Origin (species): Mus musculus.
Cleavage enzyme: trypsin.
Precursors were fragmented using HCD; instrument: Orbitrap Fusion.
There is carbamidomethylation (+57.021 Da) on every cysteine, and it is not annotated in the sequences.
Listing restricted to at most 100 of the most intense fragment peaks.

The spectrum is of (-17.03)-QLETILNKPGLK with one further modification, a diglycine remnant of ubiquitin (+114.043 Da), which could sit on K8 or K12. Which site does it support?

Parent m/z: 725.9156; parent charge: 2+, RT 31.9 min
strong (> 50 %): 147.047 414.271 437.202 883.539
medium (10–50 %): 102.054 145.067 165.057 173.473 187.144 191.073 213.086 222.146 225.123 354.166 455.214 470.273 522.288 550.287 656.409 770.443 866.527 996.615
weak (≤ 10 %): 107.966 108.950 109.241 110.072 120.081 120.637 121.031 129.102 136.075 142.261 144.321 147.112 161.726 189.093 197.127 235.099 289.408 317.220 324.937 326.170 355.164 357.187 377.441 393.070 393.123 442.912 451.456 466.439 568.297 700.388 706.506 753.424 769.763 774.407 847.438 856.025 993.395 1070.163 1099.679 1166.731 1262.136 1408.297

It is on K8, making the peptide (-17.03)-QLETILNK(+114.04)PGLK. y1 at 147.112, y3 at 317.220 and y4 at 414.271 can be matched with the modification on K8, but not with it on K12.

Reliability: 0.99
Assignments: y1 = 147.112; y3 = 317.220; y4 = 414.271; y5 = 656.409; y6 = 770.443; y7 = 883.539; y8 = 996.615; b2 = 225.123; b3 = 354.166; b4 = 455.214; b5 = 568.297; y1-H2O = 129.102; y6-NH3 = 753.424; b4-H2O = 437.202; b5-H2O = 550.287; a2 = 197.127; a3 = 326.170; int NK(+114.04) = 357.187; int LNK(+114.04) = 470.273; immonium E = 102.054